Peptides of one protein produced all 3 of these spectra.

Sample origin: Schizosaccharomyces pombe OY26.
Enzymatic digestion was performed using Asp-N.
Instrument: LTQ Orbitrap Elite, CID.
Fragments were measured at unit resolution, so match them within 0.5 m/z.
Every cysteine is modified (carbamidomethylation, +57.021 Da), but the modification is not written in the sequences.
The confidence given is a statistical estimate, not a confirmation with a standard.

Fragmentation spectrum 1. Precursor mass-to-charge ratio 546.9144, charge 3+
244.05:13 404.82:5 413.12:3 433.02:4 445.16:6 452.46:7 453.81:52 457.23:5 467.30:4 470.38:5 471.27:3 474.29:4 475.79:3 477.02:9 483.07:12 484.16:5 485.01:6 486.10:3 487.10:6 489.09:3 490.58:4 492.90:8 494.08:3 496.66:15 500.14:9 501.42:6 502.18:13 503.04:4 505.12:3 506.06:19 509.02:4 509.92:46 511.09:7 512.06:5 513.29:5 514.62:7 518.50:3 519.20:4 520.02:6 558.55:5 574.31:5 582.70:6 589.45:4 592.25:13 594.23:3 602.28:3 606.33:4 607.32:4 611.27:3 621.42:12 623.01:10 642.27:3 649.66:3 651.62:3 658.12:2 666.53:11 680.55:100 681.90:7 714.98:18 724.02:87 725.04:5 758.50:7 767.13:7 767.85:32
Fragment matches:
621.42,y6
509.92,b10^2
680.55,b13^2
724.02,b14^2
483.07,b14^3
714.98,b14-H2O^2
Candidate: DSRMGGRGSNPPFSSS
How sure: almost certain

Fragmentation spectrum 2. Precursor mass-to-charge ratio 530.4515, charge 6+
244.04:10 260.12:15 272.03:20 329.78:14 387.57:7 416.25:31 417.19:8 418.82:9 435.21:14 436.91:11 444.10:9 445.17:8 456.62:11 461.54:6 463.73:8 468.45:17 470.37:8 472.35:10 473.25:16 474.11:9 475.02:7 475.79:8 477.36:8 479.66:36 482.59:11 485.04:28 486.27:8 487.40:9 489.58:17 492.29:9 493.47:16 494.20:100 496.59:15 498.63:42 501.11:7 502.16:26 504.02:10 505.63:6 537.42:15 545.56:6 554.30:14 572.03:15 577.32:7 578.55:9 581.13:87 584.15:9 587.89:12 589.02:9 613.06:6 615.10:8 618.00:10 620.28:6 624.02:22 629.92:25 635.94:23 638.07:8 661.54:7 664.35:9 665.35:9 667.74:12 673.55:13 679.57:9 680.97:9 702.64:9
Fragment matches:
477.36,y4
665.35,y6
494.20,y9^2
581.13,y11^2
244.04,b2
473.25,b4
615.10,b11^2
554.30,b5-H2O
Candidate: DKTKVEKLKASEGKSTSSLSSPSHSTSSKR
How sure: almost certain

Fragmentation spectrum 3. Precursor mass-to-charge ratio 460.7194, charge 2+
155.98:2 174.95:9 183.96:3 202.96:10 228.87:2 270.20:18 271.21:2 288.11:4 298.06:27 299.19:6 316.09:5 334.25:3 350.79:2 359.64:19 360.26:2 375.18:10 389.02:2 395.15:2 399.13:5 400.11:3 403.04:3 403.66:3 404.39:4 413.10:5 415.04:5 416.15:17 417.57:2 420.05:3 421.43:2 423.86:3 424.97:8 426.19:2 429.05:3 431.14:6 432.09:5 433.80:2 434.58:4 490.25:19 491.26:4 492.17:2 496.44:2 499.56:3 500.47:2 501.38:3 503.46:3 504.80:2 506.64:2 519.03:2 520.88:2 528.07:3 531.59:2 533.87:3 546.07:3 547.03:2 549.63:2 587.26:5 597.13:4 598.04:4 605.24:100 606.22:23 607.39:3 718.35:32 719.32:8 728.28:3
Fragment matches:
375.18,y3
490.25,y4
605.24,y5
718.35,y6
359.64,y6^2
202.96,b2
316.09,b3
431.14,b4
546.07,b5
270.20,y2-H2O
587.26,y5-H2O
298.06,b3-H2O
413.10,b4-H2O
728.28,b7-H2O
174.95,a2 or y1
491.26,y4 iso1
606.22,y5 iso1
719.32,y6 iso1
Candidate: DSIDDSIR
How sure: almost certain

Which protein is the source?
Eukaryotic translation initiation factor 4 gamma (tif471, Q10475).

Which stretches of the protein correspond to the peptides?
DKTKVEKLKASEGKSTSSLSSPSHSTSSKR (743-772), DSIDDSIR (1077-1084), DSRMGGRGSNPPFSSS (1292-1307).

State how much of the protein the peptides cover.
They account for 54 of the protein's 1403 residues (4%).